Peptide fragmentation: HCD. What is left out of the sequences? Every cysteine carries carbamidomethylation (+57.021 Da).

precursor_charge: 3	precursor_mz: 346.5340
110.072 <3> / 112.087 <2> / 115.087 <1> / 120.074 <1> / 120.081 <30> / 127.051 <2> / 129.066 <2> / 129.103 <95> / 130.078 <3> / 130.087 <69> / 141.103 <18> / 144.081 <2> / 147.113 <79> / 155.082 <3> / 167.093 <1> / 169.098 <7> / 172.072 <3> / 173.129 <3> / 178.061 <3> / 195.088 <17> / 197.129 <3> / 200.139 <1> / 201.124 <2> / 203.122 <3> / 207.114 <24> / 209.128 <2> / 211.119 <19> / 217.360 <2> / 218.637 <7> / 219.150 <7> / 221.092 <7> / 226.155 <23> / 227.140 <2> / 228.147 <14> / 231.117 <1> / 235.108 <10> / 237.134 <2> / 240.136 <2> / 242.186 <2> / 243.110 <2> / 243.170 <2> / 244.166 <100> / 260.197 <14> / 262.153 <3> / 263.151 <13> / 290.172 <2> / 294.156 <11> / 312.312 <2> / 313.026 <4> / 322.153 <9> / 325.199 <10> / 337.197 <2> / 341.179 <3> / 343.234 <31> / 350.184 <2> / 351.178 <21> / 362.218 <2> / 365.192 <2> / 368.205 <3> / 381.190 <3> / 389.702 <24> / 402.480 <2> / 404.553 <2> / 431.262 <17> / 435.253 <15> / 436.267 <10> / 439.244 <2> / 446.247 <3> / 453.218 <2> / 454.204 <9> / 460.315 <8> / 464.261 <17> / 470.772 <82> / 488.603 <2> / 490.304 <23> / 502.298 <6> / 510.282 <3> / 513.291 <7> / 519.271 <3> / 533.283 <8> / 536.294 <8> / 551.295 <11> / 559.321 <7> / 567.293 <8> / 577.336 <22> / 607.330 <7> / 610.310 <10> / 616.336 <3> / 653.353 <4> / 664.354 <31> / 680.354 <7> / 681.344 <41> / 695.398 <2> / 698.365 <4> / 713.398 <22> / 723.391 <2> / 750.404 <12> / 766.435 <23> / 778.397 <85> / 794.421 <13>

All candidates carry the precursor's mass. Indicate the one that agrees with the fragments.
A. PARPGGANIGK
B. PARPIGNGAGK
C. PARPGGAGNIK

Choice C, PARPGGAGNIK. Per candidate, the matched b and y ions number 14 for A, 8 for B and 17 for C.

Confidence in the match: 99%
Peaks accounted for: y1-H2O = 129.103 | b9 = 778.397 | y10++ = 470.772 | y1 = 147.113 | y1-NH3 = 130.087 | b8 = 664.354 | b9++ = 389.702 | y8 = 713.398 | a2 = 141.103 | y4 = 431.262 | y9++ = 435.253 | y2 = 260.197 | internal AR = 228.147 | a9 = 750.404 | b3 = 325.199 | internal PGGAGN = 454.204 | b6 = 536.294 | y6 = 559.321 | b2 = 169.098 | b7 = 607.330 | y5 = 502.298 | internal GN = 172.072 | y7 = 616.336 | b9-NH3++ = 381.190 | internal RPGG = 368.205 | b10++ = 446.247 | b6-NH3 = 519.271 | internal PG = 155.082 | internal GA = 129.066 | y2-H2O = 242.186 | imm. R-NH3 = 112.087 | internal AGN = 243.110 | y2-NH3 = 243.170